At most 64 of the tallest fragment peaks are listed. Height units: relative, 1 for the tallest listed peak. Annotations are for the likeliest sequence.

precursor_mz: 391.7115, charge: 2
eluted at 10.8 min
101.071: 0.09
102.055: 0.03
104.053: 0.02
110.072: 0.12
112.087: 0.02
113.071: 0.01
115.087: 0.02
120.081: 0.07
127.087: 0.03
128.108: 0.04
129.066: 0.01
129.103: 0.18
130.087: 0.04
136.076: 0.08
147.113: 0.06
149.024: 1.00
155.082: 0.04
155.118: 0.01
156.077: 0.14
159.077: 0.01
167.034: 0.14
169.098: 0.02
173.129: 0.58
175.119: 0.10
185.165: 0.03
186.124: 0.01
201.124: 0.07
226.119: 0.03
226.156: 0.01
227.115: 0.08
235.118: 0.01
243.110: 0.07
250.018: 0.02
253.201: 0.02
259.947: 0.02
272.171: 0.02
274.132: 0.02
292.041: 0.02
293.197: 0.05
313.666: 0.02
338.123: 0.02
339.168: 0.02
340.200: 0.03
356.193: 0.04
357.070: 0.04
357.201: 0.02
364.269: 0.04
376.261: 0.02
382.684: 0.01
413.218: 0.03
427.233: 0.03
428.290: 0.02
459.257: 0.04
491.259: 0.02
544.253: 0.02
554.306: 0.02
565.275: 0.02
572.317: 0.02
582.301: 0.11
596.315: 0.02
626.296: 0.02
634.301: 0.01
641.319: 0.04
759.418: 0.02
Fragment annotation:
156.077 → y1
227.115 → y2
340.200 → y3
582.301 → y5
201.124 → b2
226.119 → y4-NH3²⁺
565.275 → y5-NH3
173.129 → a2
356.193 → NQL internal
427.233 → NQLA internal
101.071 → immonium Q
110.072 → immonium H
First choice: TVNQLAH (very weak, 35%)

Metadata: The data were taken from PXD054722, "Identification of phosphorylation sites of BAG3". The sample analysed here came from Homo sapiens. The study asks which BAG3 residues are phosphorylated by CaMKII, a kinase activated during proteasome inhibition. FLAG-tagged BAG3 was co-expressed in HEK293 cells with an empty Myc vector or with CaMKIIβ or CaMKIIδ (D-S) Myc constructs. BAG3 was then immunopurified and its phosphosites were mapped by LC-MS/MS. Sample details: strain: HEK293; material: cells; genotype: BAG3-FLAG + empty Myc vector; extract: anti-FLAG immunoprecipitate, BAG3 gel band, trypsin digest. The protease here was trypsin. MS instrument: Q Exactive | fragmentation: HCD.